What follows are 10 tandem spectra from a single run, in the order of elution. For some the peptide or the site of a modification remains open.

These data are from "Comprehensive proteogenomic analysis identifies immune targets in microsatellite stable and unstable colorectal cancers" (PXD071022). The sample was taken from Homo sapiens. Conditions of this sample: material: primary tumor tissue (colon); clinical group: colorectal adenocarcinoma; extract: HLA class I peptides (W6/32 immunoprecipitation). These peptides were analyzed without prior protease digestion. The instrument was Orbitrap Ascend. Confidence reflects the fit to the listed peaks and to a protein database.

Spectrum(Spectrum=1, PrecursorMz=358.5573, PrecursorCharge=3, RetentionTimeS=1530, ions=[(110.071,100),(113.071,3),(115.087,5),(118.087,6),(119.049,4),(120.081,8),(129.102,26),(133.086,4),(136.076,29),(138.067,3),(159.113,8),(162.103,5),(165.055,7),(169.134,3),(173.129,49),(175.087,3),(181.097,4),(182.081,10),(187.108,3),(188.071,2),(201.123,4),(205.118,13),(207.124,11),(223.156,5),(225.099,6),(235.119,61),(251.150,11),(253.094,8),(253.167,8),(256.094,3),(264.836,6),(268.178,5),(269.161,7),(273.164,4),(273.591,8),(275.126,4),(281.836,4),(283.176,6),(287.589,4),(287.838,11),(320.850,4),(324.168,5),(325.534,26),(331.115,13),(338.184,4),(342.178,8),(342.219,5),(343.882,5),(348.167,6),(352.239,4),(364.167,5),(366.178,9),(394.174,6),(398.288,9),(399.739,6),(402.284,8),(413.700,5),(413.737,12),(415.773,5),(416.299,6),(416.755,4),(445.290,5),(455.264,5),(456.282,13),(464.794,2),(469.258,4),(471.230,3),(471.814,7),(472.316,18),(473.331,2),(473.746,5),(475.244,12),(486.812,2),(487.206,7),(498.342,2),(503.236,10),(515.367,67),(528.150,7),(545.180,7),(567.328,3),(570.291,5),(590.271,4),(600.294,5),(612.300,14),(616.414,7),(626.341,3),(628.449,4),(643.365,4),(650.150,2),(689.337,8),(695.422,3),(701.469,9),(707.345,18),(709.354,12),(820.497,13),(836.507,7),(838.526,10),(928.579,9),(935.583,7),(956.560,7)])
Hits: unassigned

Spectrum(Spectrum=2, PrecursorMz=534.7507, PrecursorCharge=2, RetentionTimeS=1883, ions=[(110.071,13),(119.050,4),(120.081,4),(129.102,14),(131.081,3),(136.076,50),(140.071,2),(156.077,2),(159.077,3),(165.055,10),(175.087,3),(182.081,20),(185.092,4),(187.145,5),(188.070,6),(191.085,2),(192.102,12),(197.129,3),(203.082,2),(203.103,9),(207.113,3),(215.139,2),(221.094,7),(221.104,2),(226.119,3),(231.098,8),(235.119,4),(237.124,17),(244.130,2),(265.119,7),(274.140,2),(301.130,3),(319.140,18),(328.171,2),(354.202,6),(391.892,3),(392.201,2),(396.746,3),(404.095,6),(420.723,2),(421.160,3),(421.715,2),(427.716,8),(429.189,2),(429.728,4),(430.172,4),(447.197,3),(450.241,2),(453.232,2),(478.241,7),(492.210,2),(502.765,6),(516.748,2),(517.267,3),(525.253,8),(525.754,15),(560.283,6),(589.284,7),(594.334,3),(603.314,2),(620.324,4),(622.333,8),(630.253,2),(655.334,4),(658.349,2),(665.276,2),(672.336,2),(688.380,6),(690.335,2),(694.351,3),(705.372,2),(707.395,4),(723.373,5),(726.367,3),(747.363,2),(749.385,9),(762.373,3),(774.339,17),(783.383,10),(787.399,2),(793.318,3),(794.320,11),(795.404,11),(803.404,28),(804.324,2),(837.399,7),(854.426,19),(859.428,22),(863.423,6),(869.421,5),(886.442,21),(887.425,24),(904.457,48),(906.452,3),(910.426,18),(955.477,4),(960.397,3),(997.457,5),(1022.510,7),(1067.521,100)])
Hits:
  ASDTNREIY (95%)
Calculated mass: 1067.4884 Da
Protein: Protein furry homolog (FRY, Q5TBA9)
Position in protein: 1266-1274
Stretches of unproven order: N5-E7
Peak labels: immonium Y = 136.076, b8 = 887.425, a8 = 859.428, y1 = 182.081, y7 = 910.426, b7 = 774.339, precursor-H2O++ = 525.754, y6 = 795.404, b8-H2O = 869.421, y8 = 997.457, b2 = 159.077, y5 = 694.351, a2 = 131.081
Likely also present: YTDKLQHY, 2+, precursor 534.26. Ions: b2 = 265.119, y2 = 319.140, y3 = 447.197, y4 = 560.283, y5 = 688.380, b6 = 749.385, y6 = 803.404, b7 = 886.442, y7 = 904.457

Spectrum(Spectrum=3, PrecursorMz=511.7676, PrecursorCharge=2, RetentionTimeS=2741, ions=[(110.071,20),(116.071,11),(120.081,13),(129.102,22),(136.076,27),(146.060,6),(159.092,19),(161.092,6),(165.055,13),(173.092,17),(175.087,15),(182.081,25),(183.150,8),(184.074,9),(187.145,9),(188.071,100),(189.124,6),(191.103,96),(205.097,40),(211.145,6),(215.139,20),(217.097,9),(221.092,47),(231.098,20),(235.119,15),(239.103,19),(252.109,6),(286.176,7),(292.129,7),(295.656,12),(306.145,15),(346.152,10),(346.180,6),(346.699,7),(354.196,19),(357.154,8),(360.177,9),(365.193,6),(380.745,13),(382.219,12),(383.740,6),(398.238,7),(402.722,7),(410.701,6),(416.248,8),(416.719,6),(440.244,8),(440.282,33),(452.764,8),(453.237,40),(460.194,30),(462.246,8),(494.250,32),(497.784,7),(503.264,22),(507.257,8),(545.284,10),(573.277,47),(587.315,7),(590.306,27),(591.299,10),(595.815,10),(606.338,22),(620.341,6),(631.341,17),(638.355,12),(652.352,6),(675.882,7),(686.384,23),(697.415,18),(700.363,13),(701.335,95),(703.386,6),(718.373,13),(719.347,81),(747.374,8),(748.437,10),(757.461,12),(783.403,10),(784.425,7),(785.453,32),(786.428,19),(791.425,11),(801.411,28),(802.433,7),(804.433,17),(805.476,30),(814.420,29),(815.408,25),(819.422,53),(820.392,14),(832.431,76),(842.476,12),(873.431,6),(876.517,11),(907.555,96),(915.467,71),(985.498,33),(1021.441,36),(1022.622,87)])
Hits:
  FSRAEQITA (45%)
  FRSAEQITA (5%)
Two adjacent residues could be the other way round.
Peak labels, assuming the first: y2 = 191.103, b6-H2O = 701.335, b6 = 719.347, b7 = 832.431, b8-H2O = 915.467, b5-H2O = 573.277, b7-H2O = 814.420, b7-NH3 = 815.408, a7 = 804.433, y2-H2O = 173.092, immonium F = 120.081, b6++ = 360.177, b2-H2O = 217.097, b4 = 462.246, y3-H2O = 286.176, b7++ = 416.719

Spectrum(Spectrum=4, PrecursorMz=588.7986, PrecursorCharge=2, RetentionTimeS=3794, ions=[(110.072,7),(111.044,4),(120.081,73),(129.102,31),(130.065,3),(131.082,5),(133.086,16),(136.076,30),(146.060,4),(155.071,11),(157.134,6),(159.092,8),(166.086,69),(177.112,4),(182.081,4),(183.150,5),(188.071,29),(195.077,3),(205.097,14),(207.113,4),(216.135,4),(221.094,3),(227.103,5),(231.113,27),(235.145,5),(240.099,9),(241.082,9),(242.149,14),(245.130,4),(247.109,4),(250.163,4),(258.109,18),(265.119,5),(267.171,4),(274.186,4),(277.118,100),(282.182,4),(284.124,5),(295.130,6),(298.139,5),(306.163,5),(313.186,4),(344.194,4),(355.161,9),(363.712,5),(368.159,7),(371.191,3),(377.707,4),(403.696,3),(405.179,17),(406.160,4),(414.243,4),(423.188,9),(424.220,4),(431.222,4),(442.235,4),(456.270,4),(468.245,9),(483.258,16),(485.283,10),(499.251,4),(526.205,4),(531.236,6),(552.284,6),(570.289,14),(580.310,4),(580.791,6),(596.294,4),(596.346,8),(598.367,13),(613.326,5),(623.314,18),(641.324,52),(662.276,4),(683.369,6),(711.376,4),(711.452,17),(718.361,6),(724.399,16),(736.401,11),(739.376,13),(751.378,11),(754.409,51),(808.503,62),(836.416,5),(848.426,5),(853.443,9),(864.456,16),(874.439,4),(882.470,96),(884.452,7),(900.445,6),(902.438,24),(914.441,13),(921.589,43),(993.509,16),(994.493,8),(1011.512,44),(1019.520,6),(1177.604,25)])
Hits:
  ASKGPEALQEF (95%)
Calculated mass: 1175.5823 Da
Protein: Transcriptional regulator QRICH1 (QRICH1, Q2TAL8)
Position in protein: 35-45
Stretches of unproven order: A1-G4, P5-E6
Peak labels: y2-H2O = 277.118, b9 = 882.470, immonium F = 120.081, y1 = 166.086, b7 = 641.324, b8 = 754.409, b10 = 1011.512, int. QE = 258.109, b7-H2O = 623.314, y3-H2O = 405.179, b9-H2O = 864.456, b10-H2O = 993.509, b6 = 570.289, int. LQ = 242.149, b8-H2O = 736.401, int. GPEA = 355.161, y3 = 423.188, int. QE-H2O = 240.099, b10-NH3 = 994.493, y2 = 295.130, int. PEA = 298.139, a2 = 131.082, int. PE = 227.103, int. GPE = 284.124, int. SK = 216.135, b8++ = 377.707, y3-NH3 = 406.160, b5-NH3 = 424.220, b4 = 344.194, int. ALQ = 313.186, int. LQE = 371.191

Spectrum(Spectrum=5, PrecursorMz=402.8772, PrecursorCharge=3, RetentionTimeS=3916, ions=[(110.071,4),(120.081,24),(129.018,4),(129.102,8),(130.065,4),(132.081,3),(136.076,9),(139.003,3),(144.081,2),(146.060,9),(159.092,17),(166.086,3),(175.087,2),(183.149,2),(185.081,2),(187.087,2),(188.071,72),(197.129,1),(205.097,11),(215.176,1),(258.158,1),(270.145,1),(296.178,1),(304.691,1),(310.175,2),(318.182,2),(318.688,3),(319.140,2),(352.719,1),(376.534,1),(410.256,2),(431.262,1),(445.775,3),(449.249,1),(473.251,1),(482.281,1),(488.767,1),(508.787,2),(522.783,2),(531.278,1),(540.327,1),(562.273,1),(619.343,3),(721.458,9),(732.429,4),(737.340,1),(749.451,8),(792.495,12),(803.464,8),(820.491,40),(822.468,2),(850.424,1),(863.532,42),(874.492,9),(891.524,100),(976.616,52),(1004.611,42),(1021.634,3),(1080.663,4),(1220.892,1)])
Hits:
  HYSSLSTLLW (70%)
Peak labels: immonium W = 159.092, y1 = 205.097, immonium Y = 136.076, immonium H = 110.071, y6 = 732.429, y5 = 619.343, y1-H2O = 187.087, y2 = 318.182, y3 = 431.262

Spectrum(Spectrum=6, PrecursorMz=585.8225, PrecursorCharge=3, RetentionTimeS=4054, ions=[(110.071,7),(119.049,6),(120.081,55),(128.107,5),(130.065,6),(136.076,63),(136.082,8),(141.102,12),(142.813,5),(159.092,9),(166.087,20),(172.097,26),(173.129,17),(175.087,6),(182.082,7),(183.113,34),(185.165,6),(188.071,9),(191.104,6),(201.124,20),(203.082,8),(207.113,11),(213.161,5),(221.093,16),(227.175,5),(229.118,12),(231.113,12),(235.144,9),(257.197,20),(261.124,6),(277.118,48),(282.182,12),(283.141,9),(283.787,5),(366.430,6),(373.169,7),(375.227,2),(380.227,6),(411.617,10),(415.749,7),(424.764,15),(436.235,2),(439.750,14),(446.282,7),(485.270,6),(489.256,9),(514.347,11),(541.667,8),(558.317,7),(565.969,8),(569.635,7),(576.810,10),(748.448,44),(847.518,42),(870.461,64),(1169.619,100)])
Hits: unassigned

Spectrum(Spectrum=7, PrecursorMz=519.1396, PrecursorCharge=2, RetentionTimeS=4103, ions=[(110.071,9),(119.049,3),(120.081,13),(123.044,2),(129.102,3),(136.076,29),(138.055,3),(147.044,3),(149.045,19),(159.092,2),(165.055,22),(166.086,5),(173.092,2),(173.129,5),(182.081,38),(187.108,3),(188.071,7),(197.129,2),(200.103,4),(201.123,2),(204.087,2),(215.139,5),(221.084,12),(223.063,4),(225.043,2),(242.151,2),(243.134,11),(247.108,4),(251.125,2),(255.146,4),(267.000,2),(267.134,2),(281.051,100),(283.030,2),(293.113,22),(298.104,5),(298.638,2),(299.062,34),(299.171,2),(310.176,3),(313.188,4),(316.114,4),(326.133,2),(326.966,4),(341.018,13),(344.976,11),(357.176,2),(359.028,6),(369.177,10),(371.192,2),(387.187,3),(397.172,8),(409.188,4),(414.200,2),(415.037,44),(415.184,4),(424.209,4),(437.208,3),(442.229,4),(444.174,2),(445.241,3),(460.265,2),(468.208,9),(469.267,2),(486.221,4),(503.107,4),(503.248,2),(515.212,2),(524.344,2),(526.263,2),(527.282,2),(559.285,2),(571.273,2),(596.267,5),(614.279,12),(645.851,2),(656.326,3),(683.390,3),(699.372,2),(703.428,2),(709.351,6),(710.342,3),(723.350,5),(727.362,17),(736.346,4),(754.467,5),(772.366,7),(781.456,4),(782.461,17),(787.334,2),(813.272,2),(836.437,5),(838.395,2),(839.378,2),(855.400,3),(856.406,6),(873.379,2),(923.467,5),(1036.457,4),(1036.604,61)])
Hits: no confident match

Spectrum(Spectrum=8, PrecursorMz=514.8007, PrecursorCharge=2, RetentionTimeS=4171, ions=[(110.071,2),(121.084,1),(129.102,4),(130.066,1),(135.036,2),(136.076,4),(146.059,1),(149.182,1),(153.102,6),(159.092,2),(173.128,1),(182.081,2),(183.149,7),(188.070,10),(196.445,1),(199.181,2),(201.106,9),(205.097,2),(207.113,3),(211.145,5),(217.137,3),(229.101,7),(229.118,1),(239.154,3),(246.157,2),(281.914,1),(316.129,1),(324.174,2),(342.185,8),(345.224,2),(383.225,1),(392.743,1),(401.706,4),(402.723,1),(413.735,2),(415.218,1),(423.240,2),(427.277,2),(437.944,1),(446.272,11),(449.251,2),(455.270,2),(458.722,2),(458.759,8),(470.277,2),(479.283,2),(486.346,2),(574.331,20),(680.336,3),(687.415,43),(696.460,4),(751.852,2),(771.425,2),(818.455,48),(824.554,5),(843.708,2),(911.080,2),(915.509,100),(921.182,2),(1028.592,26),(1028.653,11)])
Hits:
  PLMLRNTLA (90%)
Calculated mass: 1027.5848 Da
Stretches of unproven order: P1-L2, R5-T7
Peak labels: y7 = 818.455, y6 = 687.415, precursor = 1028.592, y5 = 574.331, b3 = 342.185, a2 = 183.149, b2 = 211.145, b4 = 455.270, b8++ = 470.277, a4 = 427.277, b3-H2O = 324.174, b7++ = 413.735

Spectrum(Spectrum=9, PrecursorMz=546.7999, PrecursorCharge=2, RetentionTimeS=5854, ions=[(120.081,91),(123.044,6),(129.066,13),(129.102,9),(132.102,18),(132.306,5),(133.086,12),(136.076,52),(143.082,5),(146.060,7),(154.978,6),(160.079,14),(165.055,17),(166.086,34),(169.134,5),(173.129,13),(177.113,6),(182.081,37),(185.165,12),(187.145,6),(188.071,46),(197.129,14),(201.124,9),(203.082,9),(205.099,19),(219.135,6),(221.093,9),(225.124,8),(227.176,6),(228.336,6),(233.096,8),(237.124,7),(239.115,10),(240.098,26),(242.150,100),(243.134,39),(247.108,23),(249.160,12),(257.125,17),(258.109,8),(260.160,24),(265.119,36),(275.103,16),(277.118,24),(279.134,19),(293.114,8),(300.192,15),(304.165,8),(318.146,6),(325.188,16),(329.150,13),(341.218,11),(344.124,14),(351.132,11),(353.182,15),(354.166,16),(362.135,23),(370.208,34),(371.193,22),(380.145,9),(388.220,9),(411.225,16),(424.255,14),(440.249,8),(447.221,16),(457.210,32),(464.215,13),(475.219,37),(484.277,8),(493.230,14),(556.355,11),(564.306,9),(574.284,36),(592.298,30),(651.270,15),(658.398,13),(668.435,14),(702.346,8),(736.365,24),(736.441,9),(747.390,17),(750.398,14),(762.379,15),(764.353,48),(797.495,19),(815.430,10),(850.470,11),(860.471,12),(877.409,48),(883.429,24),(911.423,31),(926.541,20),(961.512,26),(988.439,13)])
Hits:
  EYSIVIQQL (99%)
Calculated mass: 1091.5863 Da
Protein: Dolichyl-diphosphooligosaccharide--protein glycosyltransferase 48 kDa subunit (DDOST, P39656)
Position in protein: 332-340
Stretches of unproven order: E1-Y2
Peak labels: y2-H2O = 242.150, immonium Y = 136.076, y2-NH3 = 243.134, b4-H2O = 475.219, b5-H2O = 574.284, a2 = 265.119, y3-H2O = 370.208, b5 = 592.298, y2 = 260.160, b3-H2O = 362.135, y3-NH3 = 371.193, y1 = 132.102, b2-H2O = 275.103, int. SIV = 300.192, b4 = 493.230, int. VIQ = 341.218, b7-H2O = 815.430, y3 = 388.220, a5 = 564.306, b3 = 380.145, y4-NH3 = 484.277, b2 = 293.114

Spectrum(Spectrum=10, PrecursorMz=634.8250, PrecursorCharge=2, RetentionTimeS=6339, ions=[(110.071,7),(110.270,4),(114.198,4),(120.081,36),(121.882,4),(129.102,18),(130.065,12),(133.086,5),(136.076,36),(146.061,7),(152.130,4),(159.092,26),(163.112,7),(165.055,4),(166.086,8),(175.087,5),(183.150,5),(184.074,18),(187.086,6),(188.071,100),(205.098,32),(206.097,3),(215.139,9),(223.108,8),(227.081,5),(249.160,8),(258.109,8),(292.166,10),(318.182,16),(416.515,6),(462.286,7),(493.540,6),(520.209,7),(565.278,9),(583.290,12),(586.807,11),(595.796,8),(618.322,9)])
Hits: unidentified